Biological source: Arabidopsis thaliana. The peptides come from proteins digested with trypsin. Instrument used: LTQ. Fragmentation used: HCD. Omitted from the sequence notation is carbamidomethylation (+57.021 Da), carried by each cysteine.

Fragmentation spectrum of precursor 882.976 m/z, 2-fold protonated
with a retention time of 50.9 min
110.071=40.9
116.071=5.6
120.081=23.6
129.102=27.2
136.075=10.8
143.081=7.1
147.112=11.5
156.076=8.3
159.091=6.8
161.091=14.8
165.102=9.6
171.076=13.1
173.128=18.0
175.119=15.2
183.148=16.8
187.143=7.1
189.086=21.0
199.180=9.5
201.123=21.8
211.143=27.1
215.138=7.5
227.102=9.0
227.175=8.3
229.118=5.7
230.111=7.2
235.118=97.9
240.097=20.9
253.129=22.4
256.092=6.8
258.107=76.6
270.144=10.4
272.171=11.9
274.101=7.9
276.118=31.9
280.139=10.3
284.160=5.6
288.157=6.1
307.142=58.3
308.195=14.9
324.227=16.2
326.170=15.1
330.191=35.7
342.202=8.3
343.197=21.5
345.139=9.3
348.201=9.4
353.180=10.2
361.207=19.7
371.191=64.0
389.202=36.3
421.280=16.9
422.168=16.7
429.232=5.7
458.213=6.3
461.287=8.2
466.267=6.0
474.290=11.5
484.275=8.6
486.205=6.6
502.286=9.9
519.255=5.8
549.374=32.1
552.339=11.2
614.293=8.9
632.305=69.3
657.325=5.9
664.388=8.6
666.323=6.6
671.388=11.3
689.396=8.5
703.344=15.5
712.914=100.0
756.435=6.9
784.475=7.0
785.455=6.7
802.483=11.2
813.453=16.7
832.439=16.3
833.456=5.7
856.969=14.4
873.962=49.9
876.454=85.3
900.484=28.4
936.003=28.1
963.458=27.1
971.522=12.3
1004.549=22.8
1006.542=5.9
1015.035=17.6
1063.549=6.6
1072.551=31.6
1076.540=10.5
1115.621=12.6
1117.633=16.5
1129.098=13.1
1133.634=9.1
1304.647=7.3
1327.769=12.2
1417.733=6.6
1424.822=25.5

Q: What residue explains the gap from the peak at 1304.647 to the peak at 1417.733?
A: Here the gap is 113.086, a match for leucine or isoleucine (L/I) with its residue mass of 113.084.

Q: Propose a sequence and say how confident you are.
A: HPLILDLPYAPLDCK
Reliability: near certain, 99%
Also possible: none

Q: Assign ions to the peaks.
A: Imm-H at 110.071 | y(1)-H2O at 129.102 | Imm-Y at 136.075 | y(1) at 147.112 | b(2) at 235.118 | y(2) at 307.142 | internal-PLI at 324.227 | internal-DLP at 326.170 | b(3)-H2O at 330.191 | internal-ILD at 342.202 | b(3) at 348.201 | y(3) at 422.168 | b(4) at 461.287 | internal-PLILD at 552.339 | y(5)-H2O at 614.293 | y(5) at 632.305 | internal-PYAPLD at 657.325 | b(6)-H2O at 671.388 | b(6) at 689.396 | y(6) at 703.344 | b(7)-H2O at 784.475 | b(7) at 802.483 | p-H2O^2+ at 873.962 | y(8) at 963.458 | y(9) at 1076.540 | b(10)-H2O at 1115.621 | b(10) at 1133.634 | y(11) at 1304.647 | y(12) at 1417.733
Probable second peptide in the scan: TSSLIDSAASSGGSPPILKPLFESQR (3+), giving y(1) at 175.119 | b(2) at 189.086 | b(3) at 276.118 | b(4) at 389.202 | b(5) at 502.286 | y(5) at 666.323 | y(7) at 876.454 | y(8) at 1004.549 | y(9) at 1117.633 | y(11) at 1327.769 | y(12) at 1424.822